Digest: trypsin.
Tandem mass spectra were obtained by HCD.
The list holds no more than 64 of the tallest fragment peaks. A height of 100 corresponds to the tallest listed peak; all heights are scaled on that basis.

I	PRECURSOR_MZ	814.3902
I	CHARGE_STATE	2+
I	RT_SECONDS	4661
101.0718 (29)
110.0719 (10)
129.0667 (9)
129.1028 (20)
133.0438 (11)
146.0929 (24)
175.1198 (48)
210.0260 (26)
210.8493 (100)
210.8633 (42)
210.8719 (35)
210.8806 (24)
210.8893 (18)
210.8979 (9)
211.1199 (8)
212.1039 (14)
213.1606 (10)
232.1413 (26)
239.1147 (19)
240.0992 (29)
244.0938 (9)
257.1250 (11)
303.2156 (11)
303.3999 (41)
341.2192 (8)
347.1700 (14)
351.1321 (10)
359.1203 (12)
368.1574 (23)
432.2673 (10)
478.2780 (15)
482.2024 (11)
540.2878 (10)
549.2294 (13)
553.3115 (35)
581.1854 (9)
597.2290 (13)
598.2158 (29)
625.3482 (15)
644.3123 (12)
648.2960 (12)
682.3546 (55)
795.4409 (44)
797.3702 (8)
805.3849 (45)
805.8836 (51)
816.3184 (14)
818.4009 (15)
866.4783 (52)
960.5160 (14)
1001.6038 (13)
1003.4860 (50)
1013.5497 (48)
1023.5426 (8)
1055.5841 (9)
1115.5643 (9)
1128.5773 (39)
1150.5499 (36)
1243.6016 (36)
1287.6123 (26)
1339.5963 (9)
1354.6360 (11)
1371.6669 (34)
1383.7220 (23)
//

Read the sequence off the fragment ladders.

For precursor m/z 814.3902 and charge 2+: neutral mass 1626.766 Da.

Beginning at water plus a proton (19.018), read the y ions from the C-terminus:
y1 175.1198: +156.1020 = R
y2 303.2156: +128.0958 = K
y4 553.3115: +250.0959 = perhaps S + Y (order unknown)
y5 682.3546: +129.0431 = E
y6 795.4409: +113.0863 = L/I
y7 866.4783: +71.0374 = A
y8 1013.5497: +147.0714 = F
y9 1128.5773: +115.0276 = D
y10 1243.6016: +115.0243 = D
y11 1371.6669: +128.0653 = Q
Delta mass, final y ion to intact peptide (MH+): 256.11 = a mass that would fit Q + Q

The steps fix [256.11 Da]QDDFALE[250.0959 Da]KR, where a mass stands for residues that they leave open. Read L as L or I.

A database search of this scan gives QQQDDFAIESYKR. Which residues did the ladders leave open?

QQ weighs 256.117, for the gap of 256.11.
SY weighs 250.095, for the gap of 250.0959.
Total: 1626.764 Da calculated, 1626.766 Da from the precursor.

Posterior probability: 99%
What each peak is: 175.12 y1 +R; 303.22 y2 +K; 553.31 y4 +SY; 682.35 y5 +E; 795.44 y6 +I; 866.48 y7 +A; 1013.55 y8 +F; 1128.58 y9 +D; 1243.60 y10 +D; 1371.67 y11 +Q; 257.13 b2 +QQ; 1354.64 y11-NH3; 239.11 b2-H2O; 240.10 b2-NH3; 368.16 b3-NH3; 482.20 b4-H2O; 597.23 b5-H2O; 598.22 b5-NH3; 816.32 b7-NH3; 101.07 a1; 805.38 parent-H2O²⁺; 805.88 parent-NH3²⁺; 244.09 int QD; 359.12 int QDD